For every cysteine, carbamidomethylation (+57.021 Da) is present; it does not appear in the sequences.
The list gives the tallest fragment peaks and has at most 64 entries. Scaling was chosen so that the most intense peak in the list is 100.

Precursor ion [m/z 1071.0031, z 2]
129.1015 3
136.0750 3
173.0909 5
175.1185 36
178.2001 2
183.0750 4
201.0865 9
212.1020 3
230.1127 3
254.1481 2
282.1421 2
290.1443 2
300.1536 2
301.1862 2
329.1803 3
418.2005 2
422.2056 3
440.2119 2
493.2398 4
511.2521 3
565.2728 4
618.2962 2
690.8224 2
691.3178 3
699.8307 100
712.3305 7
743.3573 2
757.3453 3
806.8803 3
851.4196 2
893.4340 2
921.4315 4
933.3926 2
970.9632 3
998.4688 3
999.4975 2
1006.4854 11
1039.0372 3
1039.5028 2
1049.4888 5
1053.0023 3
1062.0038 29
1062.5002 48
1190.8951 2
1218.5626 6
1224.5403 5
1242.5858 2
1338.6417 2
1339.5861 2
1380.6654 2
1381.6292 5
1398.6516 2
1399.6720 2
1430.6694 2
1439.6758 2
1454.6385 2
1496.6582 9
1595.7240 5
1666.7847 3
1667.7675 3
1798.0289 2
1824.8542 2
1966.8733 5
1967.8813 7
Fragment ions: 175.1185: y1 +R; 290.1443: y2 +D; 418.2005: y3 +Q; 565.2728: y4 +F; 712.3305: y5 +F; 618.2962: y9²⁺; 1398.6516: y10 +Y; 699.8307: y10²⁺; 757.3453: y11²⁺ +D; 806.8803: y12²⁺ +V; 921.4315: y15²⁺ +GTA; 970.9632: y16²⁺ +V; 1006.4854: y17²⁺ +A; 201.0865: b2 +EA; 300.1536: b3 +V; 743.3573: b8; 1966.8733: b17; 851.4196: y6-NH3; 998.4688: y7-NH3; 1218.5626: y9-NH3; 1381.6292: y10-NH3; 690.8224: y10-H2O²⁺; 691.3178: y10-NH3²⁺; 1496.6582: y11-NH3; 1595.7240: y12-NH3; 183.0750: b2-H2O; 282.1421: b3-H2O; 440.2119: b5-H2O; 511.2521: b6-H2O; 173.0909: a2; 1062.0038: parent-H2O²⁺; 1062.5002: parent-NH3²⁺; 212.1020: internal GTA-H2O; 230.1127: internal GTA; 329.1803: internal AVGT; 136.0750: imm. Y; 1967.8813: b17 M+1
Leading candidate: EAVGTAVDYGYFRFFQDR
Probability correct: 99%
Other candidates: none found
Mods: none
Chemical formula: C99H137N25O29
Precursor mass error: -4.6 ppm
Measured neutral mass: 2139.992 Da
Order not fixed by the main ion series: G4-A6, G10-R13

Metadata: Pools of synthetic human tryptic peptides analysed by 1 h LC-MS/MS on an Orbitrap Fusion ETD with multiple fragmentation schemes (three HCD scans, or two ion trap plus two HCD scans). Experimental condition: run type: standard. Fragmentation used: HCD. Sample: chemically synthesised peptides.